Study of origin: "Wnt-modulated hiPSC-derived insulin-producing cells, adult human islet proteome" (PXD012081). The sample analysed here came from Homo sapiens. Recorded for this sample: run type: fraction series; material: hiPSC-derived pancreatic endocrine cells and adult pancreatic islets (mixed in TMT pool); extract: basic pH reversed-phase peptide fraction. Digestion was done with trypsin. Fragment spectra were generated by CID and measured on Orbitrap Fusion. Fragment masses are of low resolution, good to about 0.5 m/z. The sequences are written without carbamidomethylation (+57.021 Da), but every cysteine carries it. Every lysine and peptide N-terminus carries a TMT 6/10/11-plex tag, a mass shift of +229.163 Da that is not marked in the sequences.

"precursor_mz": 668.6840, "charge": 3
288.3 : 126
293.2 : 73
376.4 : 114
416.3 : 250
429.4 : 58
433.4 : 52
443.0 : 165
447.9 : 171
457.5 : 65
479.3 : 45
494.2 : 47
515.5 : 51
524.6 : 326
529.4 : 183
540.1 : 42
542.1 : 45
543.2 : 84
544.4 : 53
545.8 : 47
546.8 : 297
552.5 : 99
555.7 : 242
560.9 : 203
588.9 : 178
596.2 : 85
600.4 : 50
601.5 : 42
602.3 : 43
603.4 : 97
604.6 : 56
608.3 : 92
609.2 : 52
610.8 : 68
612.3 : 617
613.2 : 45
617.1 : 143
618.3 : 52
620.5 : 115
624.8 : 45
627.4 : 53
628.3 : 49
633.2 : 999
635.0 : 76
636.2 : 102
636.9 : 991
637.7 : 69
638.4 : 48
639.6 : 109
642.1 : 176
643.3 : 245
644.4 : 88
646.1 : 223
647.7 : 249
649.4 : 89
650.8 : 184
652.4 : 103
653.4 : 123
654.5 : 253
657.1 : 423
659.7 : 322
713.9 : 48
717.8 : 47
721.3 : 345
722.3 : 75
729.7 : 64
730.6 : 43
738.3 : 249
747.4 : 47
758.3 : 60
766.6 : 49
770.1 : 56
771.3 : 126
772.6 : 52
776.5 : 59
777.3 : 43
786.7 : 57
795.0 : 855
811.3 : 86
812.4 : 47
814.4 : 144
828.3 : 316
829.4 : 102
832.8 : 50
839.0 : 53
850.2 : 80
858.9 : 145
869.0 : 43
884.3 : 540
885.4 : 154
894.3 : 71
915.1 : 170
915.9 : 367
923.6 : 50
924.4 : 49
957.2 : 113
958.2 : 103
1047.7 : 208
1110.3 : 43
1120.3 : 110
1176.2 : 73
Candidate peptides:
  TYNLYYEGQNLQLR: confident, 99%
Matched intensity: 35%
Source protein: Ras association domain-containing protein 2 (RASSF2, P50749)
Residues: 29-42
Species: Homo sapiens
Observed mass: 2003.030 Da
Fragment annotation:
288.3  y2
416.3  y3
529.4  y4
643.3  y5
771.3  y6
828.3  y7
479.3  y8²⁺
1120.3  y9
560.9  y9²⁺
494.2  b2
608.3  b3
721.3  b4
884.3  b5
1047.7  b6
588.9  b7²⁺
617.1  b8²⁺
738.3  b10²⁺
795.0  b11²⁺
858.9  b12²⁺
915.9  b13²⁺
644.4  y5 iso1
722.3  b4 iso1
829.4  y7 iso1
885.4  b5 iso1